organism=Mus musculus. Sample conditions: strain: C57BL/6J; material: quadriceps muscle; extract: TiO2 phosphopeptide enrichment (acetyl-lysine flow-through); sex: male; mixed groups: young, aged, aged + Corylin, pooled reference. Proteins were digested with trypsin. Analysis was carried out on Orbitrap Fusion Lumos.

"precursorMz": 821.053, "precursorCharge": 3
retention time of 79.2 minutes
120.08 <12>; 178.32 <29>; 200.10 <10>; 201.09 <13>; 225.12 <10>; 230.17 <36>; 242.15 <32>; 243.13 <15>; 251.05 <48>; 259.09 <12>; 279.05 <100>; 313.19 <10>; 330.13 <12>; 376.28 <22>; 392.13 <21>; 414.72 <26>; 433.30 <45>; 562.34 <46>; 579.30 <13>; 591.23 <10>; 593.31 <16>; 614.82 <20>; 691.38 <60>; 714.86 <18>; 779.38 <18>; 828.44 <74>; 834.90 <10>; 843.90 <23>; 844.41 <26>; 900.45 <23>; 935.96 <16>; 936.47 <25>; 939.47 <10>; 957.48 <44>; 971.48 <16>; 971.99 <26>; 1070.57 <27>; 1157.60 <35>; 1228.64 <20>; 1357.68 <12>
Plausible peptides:
  C[Methylthio]ELQAALEEAEASLEHEEGK[TMT6plex], weak, 50%
  C[Methylthio]EIQAALEEAEASLEHEEGK[TMT6plex], weak, 50%
I/L variants: identical fragment masses.
Observed mass: 2460.137 Da
Peak labels, taking the likeliest candidate:
internal QA: 200.10
internal EA: 201.09
internal EL-H2O: 225.12
whole tag: 230.17
internal LQ: 242.15
internal EL: 243.13
a2: 251.05
internal EE: 259.09
b2: 279.05
internal LQA: 313.19
internal EEA: 330.13
y1: 376.28
b3: 392.13
y5++: 414.72
y2: 433.30
y3: 562.34
y8++: 579.30
b5: 591.23
y9++: 614.82
y4: 691.38
y11++: 714.86
y12++: 779.38
y5: 828.44
y13-H2O++: 834.90
y13++: 843.90
y13++ M+1: 844.41
y14++: 900.45
y15++: 935.96
y15++ M+1: 936.47
y6-H2O: 939.47
y6: 957.48
y16++: 971.48
y16++ M+1: 971.99
y7: 1070.57
y8: 1157.60
y9: 1228.64
y10: 1357.68